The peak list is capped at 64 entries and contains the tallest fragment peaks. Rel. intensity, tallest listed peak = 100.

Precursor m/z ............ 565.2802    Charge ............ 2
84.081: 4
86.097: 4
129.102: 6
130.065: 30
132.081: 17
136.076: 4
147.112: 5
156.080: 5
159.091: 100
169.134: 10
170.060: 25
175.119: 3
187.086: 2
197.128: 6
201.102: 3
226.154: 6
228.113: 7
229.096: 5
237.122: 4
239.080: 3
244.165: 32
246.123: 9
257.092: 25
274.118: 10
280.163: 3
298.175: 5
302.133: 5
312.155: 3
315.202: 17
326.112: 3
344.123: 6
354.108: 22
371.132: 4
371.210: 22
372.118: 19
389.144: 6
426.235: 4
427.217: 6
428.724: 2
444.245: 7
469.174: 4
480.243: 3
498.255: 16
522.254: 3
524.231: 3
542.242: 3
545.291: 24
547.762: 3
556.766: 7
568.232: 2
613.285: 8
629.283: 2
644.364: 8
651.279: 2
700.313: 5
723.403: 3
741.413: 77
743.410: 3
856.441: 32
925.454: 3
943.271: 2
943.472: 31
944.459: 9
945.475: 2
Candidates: {"WSDPVTEAPK": "99%"}
Chemical formula: C51H76N12O17
Monoisotopic mass: 1128.5451 Da
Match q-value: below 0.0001
From protein: Spore copper-dependent laccase (Outer coat) (BATR1942_00660, A0ABN3Z8T9)
Organism: Bacillus atrophaeus
Order not shown by the fragments: none
Peak assignments:
147.11  y1
244.17  y2
315.20  y3
444.25  y4
545.29  y5
644.36  y6
741.41  y7
371.21  y7^2
856.44  y8
428.72  y8^2
943.47  y9
274.12  b2
389.14  b3
129.10  y1-H2O
226.15  y2-H2O
298.18  y3-NH3
426.24  y4-H2O
427.22  y4-NH3
723.40  y7-H2O
925.45  y9-H2O
371.13  b3-H2O
246.12  a2
556.77  p-NH3^2
169.13  internal PV-CO
197.13  internal PV
302.13  internal TEA
312.16  internal DPV
498.26  internal PVTEA
84.08  immonium K-NH3
159.09  immonium W

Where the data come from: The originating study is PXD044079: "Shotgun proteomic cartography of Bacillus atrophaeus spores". Species of origin: Bacillus atrophaeus ATCC 9372. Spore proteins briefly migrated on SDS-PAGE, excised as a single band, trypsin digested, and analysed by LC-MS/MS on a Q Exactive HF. Experimental condition: strain: ATCC 9372; material: spores; extract: SDS-PAGE single band, trypsin digest. Cleaved with trypsin. Analysis was carried out on Q Exactive HF.